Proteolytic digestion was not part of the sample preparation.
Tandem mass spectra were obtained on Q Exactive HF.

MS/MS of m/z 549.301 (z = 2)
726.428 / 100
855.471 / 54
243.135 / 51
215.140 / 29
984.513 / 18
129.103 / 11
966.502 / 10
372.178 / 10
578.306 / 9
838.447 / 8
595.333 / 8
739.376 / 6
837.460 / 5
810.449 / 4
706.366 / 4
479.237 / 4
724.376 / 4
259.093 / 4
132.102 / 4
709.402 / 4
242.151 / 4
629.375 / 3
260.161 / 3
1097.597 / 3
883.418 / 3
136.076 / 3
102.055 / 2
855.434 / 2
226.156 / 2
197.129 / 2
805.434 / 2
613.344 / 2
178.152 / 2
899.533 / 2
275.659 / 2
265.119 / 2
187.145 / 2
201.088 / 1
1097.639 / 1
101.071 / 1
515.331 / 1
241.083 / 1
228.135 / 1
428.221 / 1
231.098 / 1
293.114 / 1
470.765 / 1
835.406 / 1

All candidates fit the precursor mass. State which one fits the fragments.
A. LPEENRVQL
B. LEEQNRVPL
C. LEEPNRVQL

The answer is C. Tally of matched b and y ions: 8 for A, 7 for B and 12 for C.

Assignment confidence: 0.99
Identified fragments: y(1) (132.102), y(2) (260.161), y(4) (515.331), y(5) (629.375), y(6) (726.428), y(7) (855.471), y(8) (984.513), b(2) (243.135), b(3) (372.178), b(6) (739.376), b(7) (838.447), b(8) (966.502), y(2)-H2O (242.151), y(6)-NH3 (709.402), y(7)-H2O (837.460), a(2) (215.140), a(7) (810.449), parent (1097.597), internal VQ (228.135), internal EE-CO (231.098), internal EE-H2O (241.083), internal EE (259.093), internal PNRVQ (595.333), imm. Q (101.071), imm. E (102.055)